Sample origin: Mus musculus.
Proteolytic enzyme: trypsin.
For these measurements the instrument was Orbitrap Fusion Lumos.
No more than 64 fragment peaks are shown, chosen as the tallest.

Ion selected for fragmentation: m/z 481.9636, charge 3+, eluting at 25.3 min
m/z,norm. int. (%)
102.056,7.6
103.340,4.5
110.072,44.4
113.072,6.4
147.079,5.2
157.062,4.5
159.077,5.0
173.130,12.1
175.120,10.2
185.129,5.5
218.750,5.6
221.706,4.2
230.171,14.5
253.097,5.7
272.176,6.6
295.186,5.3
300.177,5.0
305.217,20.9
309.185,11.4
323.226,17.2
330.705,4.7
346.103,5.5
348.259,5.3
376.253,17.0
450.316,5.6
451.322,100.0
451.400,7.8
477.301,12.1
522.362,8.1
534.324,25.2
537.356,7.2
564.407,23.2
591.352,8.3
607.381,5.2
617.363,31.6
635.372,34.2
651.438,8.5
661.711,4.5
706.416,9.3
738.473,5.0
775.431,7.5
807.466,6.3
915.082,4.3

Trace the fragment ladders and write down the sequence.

The precursor sits at m/z 481.9636 with charge 3+, so the neutral mass is 1442.869 Da.

The y ladder begins at 19.018 (water plus a proton) and is read from the C-terminus:
y1 451.322: +432.304 = K(+304.21)
y2 564.407: +113.085 = L/I
y3 651.438: +87.031 = S
y4 738.473: +87.035 = S
From the last y ion to the whole peptide (MH+): 705.40 = an open gap

Take a proton (1.007) as the start and read the b series from the N-terminus:
b1 376.253: +375.246 = A with the terminal +304.21
b2 477.301: +101.048 = T
b3 534.324: +57.023 = G
b4 635.372: +101.048 = T
b5 706.416: +71.044 = A

(tmtpro)-ATGTASSLK(tmtpro) is the matched peptide, and its calculated mass is 1442.859 Da. Telling L from I takes more than these masses.

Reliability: 99%
Labelled peaks: y1 (451.32), y2 (564.41), y3 (651.44), y4 (738.47), b1 (376.25), b2 (477.30), b3 (534.32), b4 (635.37), b5 (706.42), b4-H2O (617.36), b6-H2O (775.43), a1 (348.26), a4 (607.38), internal TG (159.08), cleaved tag (305.22)